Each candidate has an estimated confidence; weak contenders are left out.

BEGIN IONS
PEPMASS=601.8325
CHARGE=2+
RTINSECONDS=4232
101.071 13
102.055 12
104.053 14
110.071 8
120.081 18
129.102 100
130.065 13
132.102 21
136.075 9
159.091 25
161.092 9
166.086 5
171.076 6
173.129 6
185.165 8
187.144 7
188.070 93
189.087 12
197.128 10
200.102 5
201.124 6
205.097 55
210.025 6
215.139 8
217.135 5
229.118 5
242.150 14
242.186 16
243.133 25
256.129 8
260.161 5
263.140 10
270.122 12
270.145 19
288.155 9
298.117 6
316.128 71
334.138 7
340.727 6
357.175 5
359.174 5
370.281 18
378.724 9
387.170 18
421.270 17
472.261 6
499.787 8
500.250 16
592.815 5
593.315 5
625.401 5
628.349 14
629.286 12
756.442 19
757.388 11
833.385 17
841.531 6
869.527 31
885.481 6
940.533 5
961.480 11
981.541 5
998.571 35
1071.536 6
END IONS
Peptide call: KLKPGTMIEW, 99%
Mods: none
Elemental formula: C56H91N13O14S
Precursor error: -2.1 ppm
Backbone bonds with an ion: 6 of 9
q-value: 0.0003
Organism: Homo sapiens
Labelled peaks:
* 102.055 = immonium E
* 104.053 = immonium M
* 159.091 = immonium W
* 205.097 = y1
* 242.186 = b2
* 256.129 = internal-PGT
* 316.128 = y2-H2O
* 334.138 = y2
* 370.281 = b3
* 378.724 = b7²⁺
* 387.170 = internal-PGTM
* 499.787 = b9²⁺
* 500.250 = internal-PGTMI
* 593.315 = precursor-NH3²⁺
* 625.401 = b6
* 756.442 = b7
* 833.385 = y7
* 841.531 = a8
* 869.527 = b8
* 961.480 = y8
* 981.541 = b9-NH3
* 998.571 = b9

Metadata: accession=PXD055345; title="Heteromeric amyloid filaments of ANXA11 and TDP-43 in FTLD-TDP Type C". The sample under study is from Homo sapiens. The sample: material: prefrontal cortex, sarkosyl-insoluble filament extract; clinical group: FTLD-TDP type C; extract: sarkosyl-insoluble, chymotrypsin digest; fraction: 1. Protease used: chymotrypsin. Instrument: Q Exactive Plus (fragmentation by HCD).